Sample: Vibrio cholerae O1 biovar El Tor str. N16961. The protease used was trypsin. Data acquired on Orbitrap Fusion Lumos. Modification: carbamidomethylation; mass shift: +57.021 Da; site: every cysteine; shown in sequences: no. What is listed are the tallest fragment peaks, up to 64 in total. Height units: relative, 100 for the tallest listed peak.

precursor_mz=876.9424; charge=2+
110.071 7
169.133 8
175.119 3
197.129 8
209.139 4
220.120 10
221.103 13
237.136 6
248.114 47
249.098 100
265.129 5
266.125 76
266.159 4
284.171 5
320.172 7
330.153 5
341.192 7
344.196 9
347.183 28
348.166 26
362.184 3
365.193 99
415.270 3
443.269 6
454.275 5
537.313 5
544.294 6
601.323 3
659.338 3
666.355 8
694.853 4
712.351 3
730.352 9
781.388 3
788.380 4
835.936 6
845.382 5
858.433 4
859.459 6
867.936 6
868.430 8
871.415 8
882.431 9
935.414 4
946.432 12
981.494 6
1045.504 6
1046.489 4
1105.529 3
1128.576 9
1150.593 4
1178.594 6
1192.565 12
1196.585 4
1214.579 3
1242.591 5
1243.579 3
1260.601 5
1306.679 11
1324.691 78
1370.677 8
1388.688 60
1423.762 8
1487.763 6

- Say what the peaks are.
  284.17 = y2 +HK; 341.19 = y3 +G; 454.28 = y4 +I; 601.32 = y5 +M[Oxidation]; 730.35 = y6 +E; 845.38 = y7 +D; 946.43 = y8 +T; 1045.50 = y9 +V; 1192.57 = y10 +F; 1388.69 = y12 +PV; 694.85 = y12^2+; 1487.76 = y13 +V; 266.13 = b2 +QH; 365.19 = b3 +V; 266.16 = y2-18; 537.31 = y5-64; 666.36 = y6-64; 712.35 = y6-18; 781.39 = y7-64; 882.43 = y8-64; 981.49 = y9-64; 1128.58 = y10-64; 1324.69 = y12-64; 1370.68 = y12-18; 1423.76 = y13-64; 248.11 = b2-18; 249.10 = b2-17; 347.18 = b3-18; 348.17 = b3-17; 544.29 = b5-17; 867.94 = precursor-18^2+; 868.43 = precursor-17^2+; 169.13 = VP-28 internal; 197.13 = VP internal; 209.14 = HV-28 internal; 237.14 = HV internal; 344.20 = PVF internal; 443.27 = VPVF internal; 659.34 = PVFVTD internal; 110.07 = imm(H)

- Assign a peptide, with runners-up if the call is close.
  1. QHVPVFVTDEM[Oxidation]IGHK, 99%

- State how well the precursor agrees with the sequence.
  Since the calculated m/z is 876.9405, the error works out to +2.1 ppm.

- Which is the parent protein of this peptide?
  Small ribosomal subunit protein uS19 (rpsS, Q9KNY8), residues 56 to 70.